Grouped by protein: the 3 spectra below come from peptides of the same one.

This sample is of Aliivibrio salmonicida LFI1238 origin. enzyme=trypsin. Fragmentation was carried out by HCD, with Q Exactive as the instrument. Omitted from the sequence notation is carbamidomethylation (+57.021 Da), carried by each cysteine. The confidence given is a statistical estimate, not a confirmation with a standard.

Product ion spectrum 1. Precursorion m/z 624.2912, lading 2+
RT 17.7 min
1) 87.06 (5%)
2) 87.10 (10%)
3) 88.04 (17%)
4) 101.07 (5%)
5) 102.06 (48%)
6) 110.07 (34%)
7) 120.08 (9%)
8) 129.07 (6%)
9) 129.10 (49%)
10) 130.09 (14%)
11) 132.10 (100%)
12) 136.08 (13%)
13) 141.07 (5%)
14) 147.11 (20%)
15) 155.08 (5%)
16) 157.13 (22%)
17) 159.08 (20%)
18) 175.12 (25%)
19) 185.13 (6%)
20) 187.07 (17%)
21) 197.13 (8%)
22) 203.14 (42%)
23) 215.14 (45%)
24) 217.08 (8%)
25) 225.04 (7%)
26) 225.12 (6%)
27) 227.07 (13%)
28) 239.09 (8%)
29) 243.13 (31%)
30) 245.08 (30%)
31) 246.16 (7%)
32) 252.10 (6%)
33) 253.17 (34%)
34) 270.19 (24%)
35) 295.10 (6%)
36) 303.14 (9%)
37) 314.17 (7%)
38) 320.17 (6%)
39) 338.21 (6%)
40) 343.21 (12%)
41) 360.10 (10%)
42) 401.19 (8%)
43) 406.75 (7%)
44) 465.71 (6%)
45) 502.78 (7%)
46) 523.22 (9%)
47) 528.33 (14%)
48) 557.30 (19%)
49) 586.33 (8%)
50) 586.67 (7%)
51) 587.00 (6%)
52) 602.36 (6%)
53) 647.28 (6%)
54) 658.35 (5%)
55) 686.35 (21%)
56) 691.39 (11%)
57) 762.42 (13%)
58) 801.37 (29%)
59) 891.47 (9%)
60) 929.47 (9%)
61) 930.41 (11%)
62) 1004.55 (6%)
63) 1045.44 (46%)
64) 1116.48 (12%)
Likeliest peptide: IRTGEEDEDAI (0.99)
Peak assignments: 88.04 [immonium D]; 102.06 [immonium E]; 132.10 [y1]; 185.13 [y2-H2O]; 203.14 [y2]; 253.17 [b2-NH3]; 270.19 [b2]; 360.10 [internal-DED]; 401.19 [b7²⁺]; 465.71 [b8²⁺]; 523.22 [b9²⁺]; 557.30 [b5]; 658.35 [a6]; 686.35 [b6]; 801.37 [b7]; 930.41 [b8]; 1045.44 [b9]; 1116.48 [b10]
Further peaks fit a co-eluting peptide: EILEAYGKPAR/2 at m/z 623.84, with 175.12 [y1]; 243.13 [b2]; 246.16 [y2]; 343.21 [y3]; 528.33 [y5]; 691.39 [y6]; 762.42 [y7]; 891.47 [y8]; 1004.55 [y9]

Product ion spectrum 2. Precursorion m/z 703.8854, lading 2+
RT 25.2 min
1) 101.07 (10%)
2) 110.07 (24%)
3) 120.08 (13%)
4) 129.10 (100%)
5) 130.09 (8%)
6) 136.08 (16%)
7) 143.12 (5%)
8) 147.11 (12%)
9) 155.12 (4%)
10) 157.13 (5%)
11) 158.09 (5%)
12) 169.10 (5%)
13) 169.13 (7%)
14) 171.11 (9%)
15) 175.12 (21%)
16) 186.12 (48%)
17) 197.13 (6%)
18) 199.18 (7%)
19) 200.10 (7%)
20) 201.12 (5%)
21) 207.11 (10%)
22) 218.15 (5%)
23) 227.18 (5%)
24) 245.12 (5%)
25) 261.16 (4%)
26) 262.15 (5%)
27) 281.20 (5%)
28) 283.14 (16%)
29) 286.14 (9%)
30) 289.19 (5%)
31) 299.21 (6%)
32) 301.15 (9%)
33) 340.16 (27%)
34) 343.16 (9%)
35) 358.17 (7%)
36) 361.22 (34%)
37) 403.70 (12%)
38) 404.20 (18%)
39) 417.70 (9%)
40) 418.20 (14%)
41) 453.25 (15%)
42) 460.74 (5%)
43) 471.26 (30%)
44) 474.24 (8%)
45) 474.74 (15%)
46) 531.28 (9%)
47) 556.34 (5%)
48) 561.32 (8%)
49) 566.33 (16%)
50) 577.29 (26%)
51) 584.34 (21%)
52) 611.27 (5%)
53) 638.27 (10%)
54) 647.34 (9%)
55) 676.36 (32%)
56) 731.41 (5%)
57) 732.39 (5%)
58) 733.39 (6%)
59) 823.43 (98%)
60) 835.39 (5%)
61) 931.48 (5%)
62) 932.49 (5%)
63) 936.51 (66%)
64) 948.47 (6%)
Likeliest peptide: IGDGKIFVTDVSR (0.99)
Peak assignments: 120.08 [immonium F]; 143.12 [a2]; 158.09 [y1-NH3]; 171.11 [b2]; 175.12 [y1]; 186.12 [internal-GK]; 201.12 [internal-VT]; 245.12 [y2-NH3]; 261.16 [internal-IF]; 262.15 [y2]; 286.14 [b3]; 299.21 [internal-GKI]; 301.15 [internal-DGK]; 343.16 [b4]; 358.17 [internal-GDGK]; 361.22 [y3]; 453.25 [b5-H2O]; 471.26 [b5]; 556.34 [a6]; 561.32 [y10²⁺]; 566.33 [b6-H2O]; 577.29 [y5]; 584.34 [b6]; 647.34 [y12²⁺]; 676.36 [y6]; 731.41 [b7]; 823.43 [y7]; 936.51 [y8]

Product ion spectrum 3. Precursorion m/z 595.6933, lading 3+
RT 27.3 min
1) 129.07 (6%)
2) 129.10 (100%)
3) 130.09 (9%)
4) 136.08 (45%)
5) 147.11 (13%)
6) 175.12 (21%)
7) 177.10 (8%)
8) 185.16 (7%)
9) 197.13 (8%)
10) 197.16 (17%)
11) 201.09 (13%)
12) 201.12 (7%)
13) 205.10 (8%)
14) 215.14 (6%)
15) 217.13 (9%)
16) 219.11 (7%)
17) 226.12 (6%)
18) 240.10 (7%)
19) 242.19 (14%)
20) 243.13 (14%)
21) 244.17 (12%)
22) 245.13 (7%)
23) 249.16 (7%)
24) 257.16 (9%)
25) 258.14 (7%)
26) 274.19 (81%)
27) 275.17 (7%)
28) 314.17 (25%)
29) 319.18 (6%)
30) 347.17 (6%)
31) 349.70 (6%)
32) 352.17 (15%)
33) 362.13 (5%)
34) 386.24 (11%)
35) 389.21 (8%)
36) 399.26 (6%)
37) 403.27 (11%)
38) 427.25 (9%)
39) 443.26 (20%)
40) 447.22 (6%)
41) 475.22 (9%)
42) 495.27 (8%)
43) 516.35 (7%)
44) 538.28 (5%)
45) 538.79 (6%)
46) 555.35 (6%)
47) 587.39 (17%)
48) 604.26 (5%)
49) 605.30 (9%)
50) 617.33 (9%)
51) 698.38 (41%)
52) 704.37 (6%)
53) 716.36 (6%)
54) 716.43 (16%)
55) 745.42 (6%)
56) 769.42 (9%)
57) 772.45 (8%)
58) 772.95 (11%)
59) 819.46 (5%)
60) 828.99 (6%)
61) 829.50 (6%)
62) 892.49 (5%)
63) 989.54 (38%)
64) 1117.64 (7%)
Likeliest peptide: KIEAIIKPFKLDDVR (0.99)
Peak assignments: 175.12 [y1]; 242.19 [b2]; 257.16 [y2-NH3]; 274.19 [y2]; 314.17 [internal-IEA]; 389.21 [y3]; 427.25 [internal-IEAI]; 495.27 [y8²⁺]; 555.35 [b5]; 617.33 [y5]; 716.36 [internal-PFKLDD]; 745.42 [y6]; 772.45 [y13²⁺]; 772.95 [y13²⁺ M+1]; 828.99 [y14²⁺]; 892.49 [y7]; 989.54 [y8]; 1117.64 [y9]
Further peaks fit a co-eluting peptide: GFFAAPGTPQAK/2 at m/z 596.31, with 147.11 [y1]; 205.10 [b2]; 352.17 [b3]; 443.26 [y4]; 698.38 [y7]; 769.42 [y8]

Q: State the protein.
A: Nitrogen regulatory protein P-II (glnB, B6EJW1).

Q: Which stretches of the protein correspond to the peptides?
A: KIEAIIKPFKLDDVR (3-17), IGDGKIFVTDVSR (86-98), IRTGEEDEDAI (102-112).

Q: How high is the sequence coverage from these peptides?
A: The coverage comes to 39 of 112 residues, or 35%.